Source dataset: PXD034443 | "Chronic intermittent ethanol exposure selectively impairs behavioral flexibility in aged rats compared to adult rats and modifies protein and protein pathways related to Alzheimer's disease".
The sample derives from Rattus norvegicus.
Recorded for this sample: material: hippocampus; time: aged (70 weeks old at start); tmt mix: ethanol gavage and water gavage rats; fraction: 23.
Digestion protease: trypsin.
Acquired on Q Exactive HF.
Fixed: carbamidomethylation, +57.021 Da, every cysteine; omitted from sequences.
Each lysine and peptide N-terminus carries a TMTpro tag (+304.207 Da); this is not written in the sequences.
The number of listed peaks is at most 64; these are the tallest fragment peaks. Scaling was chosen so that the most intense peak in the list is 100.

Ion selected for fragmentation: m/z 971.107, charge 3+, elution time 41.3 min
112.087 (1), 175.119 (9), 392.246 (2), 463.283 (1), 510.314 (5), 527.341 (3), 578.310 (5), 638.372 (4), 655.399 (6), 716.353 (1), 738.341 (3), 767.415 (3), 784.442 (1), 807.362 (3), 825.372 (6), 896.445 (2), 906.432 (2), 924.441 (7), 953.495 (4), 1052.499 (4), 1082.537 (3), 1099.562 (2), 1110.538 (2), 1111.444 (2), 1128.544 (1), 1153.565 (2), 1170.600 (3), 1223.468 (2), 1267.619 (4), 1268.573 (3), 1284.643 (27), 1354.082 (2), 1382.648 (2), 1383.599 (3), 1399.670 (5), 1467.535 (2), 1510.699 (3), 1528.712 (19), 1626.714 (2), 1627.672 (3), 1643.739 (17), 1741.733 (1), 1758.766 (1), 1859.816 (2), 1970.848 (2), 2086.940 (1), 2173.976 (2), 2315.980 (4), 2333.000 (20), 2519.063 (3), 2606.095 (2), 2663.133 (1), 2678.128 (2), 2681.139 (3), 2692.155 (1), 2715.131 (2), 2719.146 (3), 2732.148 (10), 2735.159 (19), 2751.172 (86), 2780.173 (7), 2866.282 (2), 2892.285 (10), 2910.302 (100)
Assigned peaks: 1284.643 = y10; 1528.712 = y12; 1643.739 = y13; 175.119 = y1; 924.441 = b6; 825.372 = b5; 655.399 = y5; 578.310 = b3; 510.314 = y4-NH3; 1399.670 = y11; 953.495 = y7-NH3; 2315.980 = y19-H2O; 1052.499 = b7; 1267.619 = y10-NH3; 638.372 = y5-NH3; 1268.573 = b9; 1383.599 = b10; 1082.537 = y8-NH3; 767.415 = y6-NH3; 1510.699 = y12-H2O; 1627.672 = b12; 738.341 = b4; 1170.600 = y9; 527.341 = y4; 807.362 = b5-H2O; 1626.714 = y13-NH3; 906.432 = b6-H2O; 896.445 = a6; 1859.816 = y15; 392.246 = b1; 2173.976 = y18; 1382.648 = y11-NH3; 1099.562 = y8; 1970.848 = y16-NH3; 1758.766 = y14; 2086.940 = y17; 112.087 = imm(R-NH3); 463.283 = b2; 784.442 = y6
Possible identities: {"SADCSVQTDDEDNAEWEQPVRR": 0.99}
Mods: only the fixed ones
Molecular formula: C112[13C]7H184N34[15N]2O47S
Calculated mass: 2910.3011 Da
Matched intensity: 38%
Bonds covered: 18 of 21
From protein: Protein bassoon (Bsn, O88778)
Residues: 2601-2622
Residues whose order the peaks leave open: E15-W16, P19-R21